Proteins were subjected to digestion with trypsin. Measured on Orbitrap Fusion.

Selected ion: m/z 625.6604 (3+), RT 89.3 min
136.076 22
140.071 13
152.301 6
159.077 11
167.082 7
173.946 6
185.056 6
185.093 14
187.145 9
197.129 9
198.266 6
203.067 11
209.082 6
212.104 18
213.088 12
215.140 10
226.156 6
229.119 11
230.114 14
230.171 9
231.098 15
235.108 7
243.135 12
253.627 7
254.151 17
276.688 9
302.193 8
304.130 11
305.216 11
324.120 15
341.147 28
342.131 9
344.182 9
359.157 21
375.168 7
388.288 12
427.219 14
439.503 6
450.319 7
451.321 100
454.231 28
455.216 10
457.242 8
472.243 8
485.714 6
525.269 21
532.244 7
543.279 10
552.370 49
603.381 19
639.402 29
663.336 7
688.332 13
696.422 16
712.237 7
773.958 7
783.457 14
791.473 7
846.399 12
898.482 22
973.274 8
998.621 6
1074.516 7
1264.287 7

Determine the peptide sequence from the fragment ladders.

Precursor record: m/z 625.6604 | charge 3+ | neutral mass 1873.959 Da.

The y series goes from the C-terminus, and its starting value is water plus a proton (19.018):
y1 451.321: +432.303 = K(+304.21)
y2 552.370: +101.049 = T
y3 639.402: +87.032 = S
y4 696.422: +57.020 = G
y5 783.457: +87.035 = S
y6 898.482: +115.025 = D
Between the last y ion and the whole peptide (MH+): 976.48 = an open gap

b-ion ladder, read starting at the N-terminus, from a single proton (1.007):
b2 230.114: +229.107 = perhaps Q + T (order unknown)
b3 359.157: +129.043 = E
b4 472.243: +113.086 = L/I
b5 543.279: +71.036 = A

From b 543.279, y 898.482 and the neutral mass: 434.21 = an open gap

These singly charged ions give only part of the sequence: <229.107>ELA<434.21>DSGSTK[+304.2071]. Each L may be isoleucine.

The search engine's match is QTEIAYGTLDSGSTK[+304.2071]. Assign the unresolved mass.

229.107 = QT (calculated 229.106)
434.21 = YGTL (calculated 434.217)
Its calculated mass is 1873.959 Da, and the precursor gives 1873.959.

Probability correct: 0.99
Identified fragments: [(136.076, "imm. Y"), (159.077, "GT internal"), (185.056, "DS-H2O internal"), (187.145, "TL-CO internal"), (197.129, "TL-H2O internal"), (203.067, "DS internal"), (212.104, "b2-H2O"), (213.088, "b2-NH3"), (215.140, "TL internal"), (229.119, "LD internal"), (230.114, "b2"), (231.098, "TE internal"), (235.108, "AY internal"), (243.135, "EI internal"), (276.688, "y2++"), (305.216, "tag ion"), (341.147, "b3-H2O"), (342.131, "b3-NH3"), (344.182, "TEI internal"), (359.157, "b3"), (451.321, "y1"), (454.231, "b4-H2O"), (455.216, "b4-NH3"), (472.243, "b4"), (525.269, "b5-H2O"), (543.279, "b5"), (552.370, "y2"), (639.402, "y3"), (688.332, "b6-H2O"), (696.422, "y4"), (783.457, "y5"), (846.399, "b8-H2O"), (898.482, "y6"), (1074.516, "b10-H2O")]